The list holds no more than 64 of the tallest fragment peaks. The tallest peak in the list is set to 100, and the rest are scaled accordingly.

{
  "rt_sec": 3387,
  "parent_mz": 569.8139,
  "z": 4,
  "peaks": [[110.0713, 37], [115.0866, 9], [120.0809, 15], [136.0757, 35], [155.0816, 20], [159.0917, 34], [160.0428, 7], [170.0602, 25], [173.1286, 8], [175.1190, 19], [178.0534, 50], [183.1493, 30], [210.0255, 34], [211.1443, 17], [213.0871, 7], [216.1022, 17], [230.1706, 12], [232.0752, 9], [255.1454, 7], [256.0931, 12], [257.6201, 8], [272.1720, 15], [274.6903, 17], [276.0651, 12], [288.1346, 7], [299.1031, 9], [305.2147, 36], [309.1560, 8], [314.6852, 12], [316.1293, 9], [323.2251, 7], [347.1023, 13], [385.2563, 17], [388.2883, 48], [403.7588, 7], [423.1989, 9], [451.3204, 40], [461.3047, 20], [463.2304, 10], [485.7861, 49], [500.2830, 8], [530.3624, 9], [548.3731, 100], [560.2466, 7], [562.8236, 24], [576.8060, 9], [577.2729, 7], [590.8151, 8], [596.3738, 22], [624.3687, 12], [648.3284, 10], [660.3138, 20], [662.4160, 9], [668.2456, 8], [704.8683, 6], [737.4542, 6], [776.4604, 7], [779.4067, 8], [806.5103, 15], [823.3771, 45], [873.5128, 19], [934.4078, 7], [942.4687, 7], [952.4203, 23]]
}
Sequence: AC(cam)DPIYK(tmtpro)PGPPNNPK(tmtpro)
Est. probability: 99%
Calculated monoisotopic mass: 2275.2280 Da; Share of listed intensity explained: 37%; Backbone bonds with an ion: 9 of 14; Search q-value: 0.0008
Explained peaks: immonium Y 136.0757, b2 232.0752, y2^2 274.6903, intact tag 305.2147, internal PPN 309.1560, b3 347.1023, internal PPNN 423.1989, y1 451.3204, internal PGPPN 463.2304, y6^2 485.7861, y2-18 530.3624, y2 548.3731, y8^2 562.8236, b7^2 576.8060, internal PGPPNN 577.2729, y3 662.4160, y4 776.4604, internal PIYK(tmtpro) 806.5103, y5 873.5128

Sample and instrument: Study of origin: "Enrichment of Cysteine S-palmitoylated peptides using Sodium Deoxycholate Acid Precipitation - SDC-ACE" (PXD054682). The study covers Acyrthosiphon pisum and Mus musculus. Experimental condition: material: tissue membrane protein fraction (pooled TMT mix of six tissues); tmt channels: kidney, heart, brain, liver, brown adipose tissue, white adipose tissue (2 replicates each), tissue mixture; extract: SDC-ACE enriched de-palmitoylated peptides; method: TMTpro labelling, high pH RP fractionation, Orbitrap Exploris 480, HCD; fraction: high pH fraction 04. The proteins underwent trypsin digestion. The fragmentation method was HCD.